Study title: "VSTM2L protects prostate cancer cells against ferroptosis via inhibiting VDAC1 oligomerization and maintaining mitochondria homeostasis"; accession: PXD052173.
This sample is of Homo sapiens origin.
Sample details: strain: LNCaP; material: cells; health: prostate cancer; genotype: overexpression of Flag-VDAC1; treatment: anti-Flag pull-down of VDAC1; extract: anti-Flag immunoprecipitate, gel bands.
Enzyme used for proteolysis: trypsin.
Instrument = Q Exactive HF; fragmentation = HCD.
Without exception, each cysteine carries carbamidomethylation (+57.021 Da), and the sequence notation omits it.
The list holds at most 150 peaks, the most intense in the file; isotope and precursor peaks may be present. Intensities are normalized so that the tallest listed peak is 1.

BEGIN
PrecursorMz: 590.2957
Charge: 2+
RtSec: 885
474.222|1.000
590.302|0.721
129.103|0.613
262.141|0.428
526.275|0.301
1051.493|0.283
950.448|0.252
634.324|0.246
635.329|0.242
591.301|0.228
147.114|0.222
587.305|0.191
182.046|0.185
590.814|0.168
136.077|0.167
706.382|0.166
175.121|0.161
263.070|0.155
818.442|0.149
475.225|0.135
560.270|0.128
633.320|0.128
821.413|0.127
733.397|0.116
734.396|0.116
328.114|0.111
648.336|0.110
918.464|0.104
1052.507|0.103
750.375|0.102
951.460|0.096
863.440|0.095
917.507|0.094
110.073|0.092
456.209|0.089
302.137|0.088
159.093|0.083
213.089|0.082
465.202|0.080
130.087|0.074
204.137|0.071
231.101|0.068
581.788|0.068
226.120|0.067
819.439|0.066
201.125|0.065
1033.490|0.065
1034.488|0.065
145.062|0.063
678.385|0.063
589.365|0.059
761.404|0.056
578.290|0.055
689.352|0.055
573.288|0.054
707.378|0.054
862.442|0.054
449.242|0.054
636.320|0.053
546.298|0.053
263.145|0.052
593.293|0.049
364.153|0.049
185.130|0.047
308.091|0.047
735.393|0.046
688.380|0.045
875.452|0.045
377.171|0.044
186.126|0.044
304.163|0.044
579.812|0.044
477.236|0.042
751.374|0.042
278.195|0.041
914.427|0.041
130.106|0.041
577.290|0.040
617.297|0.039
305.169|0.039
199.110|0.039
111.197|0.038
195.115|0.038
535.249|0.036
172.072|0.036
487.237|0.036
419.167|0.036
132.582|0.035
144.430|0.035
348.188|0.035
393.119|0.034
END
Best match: KTEAYLPDDK
Conf.: 0.99
Other contenders: n/a
Chemical formula: C52H82N12O19
Theoretical neutral mass: 1178.5819 Da
Species: Homo sapiens
Observed mass: 1178.577 Da
Stretches of unproven order: none
Matched peaks: y1-H2O at 129.103 | y1-NH3 at 130.087 | y1-H2O 13C at 130.106 | imm. Y at 136.077 | y1 at 147.114 | internal PD at 213.089 | y2 at 262.141 | y2 13C at 263.145 | internal TEA at 302.137 | internal PDD at 328.114 | internal EAY at 364.153 | y3 at 377.171 | y4-H2O at 456.209 | internal TEAY at 465.202 | y4 at 474.222 | y4 13C at 475.225 | internal EAYL at 477.236 | prec-NH3++ at 581.788 | y5 at 587.305 | prec++ at 590.302 | b5 at 593.293 | a6 at 678.385 | b6-H2O at 688.380 | b6-NH3 at 689.352 | b6 at 706.382 | b6 13C at 707.378 | y6 at 750.375 | y6 13C at 751.374 | y7 at 821.413 | b8 at 918.464 | y8 at 950.448 | y8 13C at 951.460 | b9 at 1033.490 | b9 13C at 1034.488 | y9 at 1051.493